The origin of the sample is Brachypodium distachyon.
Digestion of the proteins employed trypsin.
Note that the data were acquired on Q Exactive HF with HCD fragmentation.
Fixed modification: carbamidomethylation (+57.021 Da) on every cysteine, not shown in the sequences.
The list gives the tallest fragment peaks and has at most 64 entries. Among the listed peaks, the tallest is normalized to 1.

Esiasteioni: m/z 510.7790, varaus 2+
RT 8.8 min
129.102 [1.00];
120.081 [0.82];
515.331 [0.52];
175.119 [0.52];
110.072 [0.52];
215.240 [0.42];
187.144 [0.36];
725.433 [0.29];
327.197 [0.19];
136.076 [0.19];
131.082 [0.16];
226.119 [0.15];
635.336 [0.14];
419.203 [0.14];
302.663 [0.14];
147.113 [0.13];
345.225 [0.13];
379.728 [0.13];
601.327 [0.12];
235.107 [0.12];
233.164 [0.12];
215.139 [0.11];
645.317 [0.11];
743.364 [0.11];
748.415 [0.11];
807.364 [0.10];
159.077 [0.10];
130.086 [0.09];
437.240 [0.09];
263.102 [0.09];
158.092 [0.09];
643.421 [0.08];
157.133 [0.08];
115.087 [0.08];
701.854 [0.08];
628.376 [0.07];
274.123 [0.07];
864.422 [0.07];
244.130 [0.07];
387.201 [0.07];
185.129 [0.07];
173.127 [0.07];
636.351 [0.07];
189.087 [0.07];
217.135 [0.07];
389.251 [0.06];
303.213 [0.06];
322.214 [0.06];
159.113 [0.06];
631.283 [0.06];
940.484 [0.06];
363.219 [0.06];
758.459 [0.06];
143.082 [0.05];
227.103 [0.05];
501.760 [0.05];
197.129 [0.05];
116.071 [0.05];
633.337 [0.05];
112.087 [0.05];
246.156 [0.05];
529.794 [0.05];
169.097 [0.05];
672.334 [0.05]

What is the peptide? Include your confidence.
FDDKGLVAR (99%)

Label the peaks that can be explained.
{"112.09": "Imm-R-NH3", "120.08": "Imm-F", "158.09": "y1-NH3", "175.12": "y1", "235.11": "a2", "246.16": "y2", "263.10": "b2", "322.21": "y6^2+", "345.23": "y3", "379.73": "y7^2+", "437.24": "y8^2+", "515.33": "y5", "643.42": "y6", "758.46": "y7"}